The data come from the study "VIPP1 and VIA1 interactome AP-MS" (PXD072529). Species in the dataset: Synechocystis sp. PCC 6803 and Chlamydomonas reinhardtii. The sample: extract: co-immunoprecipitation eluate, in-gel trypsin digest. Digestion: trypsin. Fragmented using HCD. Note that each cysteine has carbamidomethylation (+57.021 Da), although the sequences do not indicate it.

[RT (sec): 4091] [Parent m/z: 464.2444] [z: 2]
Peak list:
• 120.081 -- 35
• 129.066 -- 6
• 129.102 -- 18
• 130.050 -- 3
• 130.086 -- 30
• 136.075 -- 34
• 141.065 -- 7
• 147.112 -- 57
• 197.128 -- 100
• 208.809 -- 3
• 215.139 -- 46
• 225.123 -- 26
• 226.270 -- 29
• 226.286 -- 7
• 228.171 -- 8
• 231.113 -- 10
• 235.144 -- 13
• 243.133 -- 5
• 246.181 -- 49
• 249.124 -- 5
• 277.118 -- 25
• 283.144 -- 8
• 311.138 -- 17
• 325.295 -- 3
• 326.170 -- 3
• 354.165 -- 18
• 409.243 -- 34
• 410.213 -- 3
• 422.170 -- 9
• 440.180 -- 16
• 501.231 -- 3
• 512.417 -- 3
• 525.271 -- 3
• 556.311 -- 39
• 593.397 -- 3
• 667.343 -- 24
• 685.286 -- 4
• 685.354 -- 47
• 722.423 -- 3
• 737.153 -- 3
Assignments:
120.081,imm F
129.102,y1-H2O+
130.086,y1-NH3+
136.075,imm Y
147.112,y1+
215.139,a2+
225.123,b2-H2O+
228.171,y2-H2O+
243.133,b2+
246.181,y2+
249.124,internal-EF-CO
277.118,internal-EF
283.144,internal-FY-CO
311.138,internal-FY
354.165,b3-H2O+
409.243,y3+
422.170,internal-EFY-H2O
440.180,internal-EFY
501.231,b4-H2O+
556.311,y4+
667.343,y5-H2O+
685.354,y5+
Top candidate: ELEFYVK - 99%
Mods: none; Formula: C45H66N8O13; Monoisotopic mass: 926.4749 Da; Mass error: -0.7 ppm; Cleavages seen: 5 of 6; Protein match: 40S ribosomal protein S8 (CHLRE_06g272800v5, A8HVQ1); Protein positions: 192-198; Measured neutral mass: 926.474 Da